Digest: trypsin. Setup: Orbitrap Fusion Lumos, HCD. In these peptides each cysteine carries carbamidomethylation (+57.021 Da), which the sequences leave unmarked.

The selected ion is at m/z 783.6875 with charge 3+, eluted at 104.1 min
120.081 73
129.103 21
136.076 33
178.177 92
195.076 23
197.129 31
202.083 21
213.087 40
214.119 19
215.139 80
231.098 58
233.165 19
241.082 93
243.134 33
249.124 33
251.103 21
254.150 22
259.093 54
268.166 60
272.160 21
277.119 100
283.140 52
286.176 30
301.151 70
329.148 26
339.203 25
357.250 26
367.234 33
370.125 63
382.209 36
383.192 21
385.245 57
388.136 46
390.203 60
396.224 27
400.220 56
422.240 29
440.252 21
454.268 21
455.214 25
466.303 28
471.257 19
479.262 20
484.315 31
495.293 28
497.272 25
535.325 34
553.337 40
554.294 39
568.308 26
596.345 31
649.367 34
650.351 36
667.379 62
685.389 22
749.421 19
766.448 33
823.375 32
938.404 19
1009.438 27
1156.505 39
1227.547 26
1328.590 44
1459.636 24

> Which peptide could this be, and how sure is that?
EEEIFELMTAFADHNKDYF - almost certain, 99%

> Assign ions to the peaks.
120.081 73 Imm-F
129.103 21 unassigned
136.076 33 Imm-Y
178.177 92 unassigned
195.076 23 unassigned
197.129 31 unassigned
202.083 21 unassigned
213.087 40 unassigned
214.119 19 unassigned
215.139 80 unassigned
231.098 58 a2
233.165 19 unassigned
241.082 93 b2-H2O
243.134 33 unassigned
249.124 33 unassigned
251.103 21 unassigned
254.150 22 unassigned
259.093 54 b2
268.166 60 unassigned
272.160 21 unassigned
277.119 100 unassigned
283.140 52 unassigned
286.176 30 unassigned
301.151 70 unassigned
329.148 26 y2
339.203 25 unassigned
357.250 26 unassigned
367.234 33 unassigned
370.125 63 b3-H2O
382.209 36 unassigned
383.192 21 unassigned
385.245 57 unassigned
388.136 46 b3
390.203 60 int. EIF
396.224 27 unassigned
400.220 56 unassigned
422.240 29 unassigned
440.252 21 unassigned
454.268 21 unassigned
455.214 25 unassigned
466.303 28 unassigned
471.257 19 unassigned
479.262 20 unassigned
484.315 31 unassigned
495.293 28 unassigned
497.272 25 unassigned
535.325 34 unassigned
553.337 40 unassigned
554.294 39 unassigned
568.308 26 unassigned
596.345 31 unassigned
649.367 34 unassigned
650.351 36 unassigned
667.379 62 unassigned
685.389 22 unassigned
749.421 19 unassigned
766.448 33 unassigned
823.375 32 y6
938.404 19 y7
1009.438 27 y8
1156.505 39 y9
1227.547 26 y10
1328.590 44 y11
1459.636 24 y12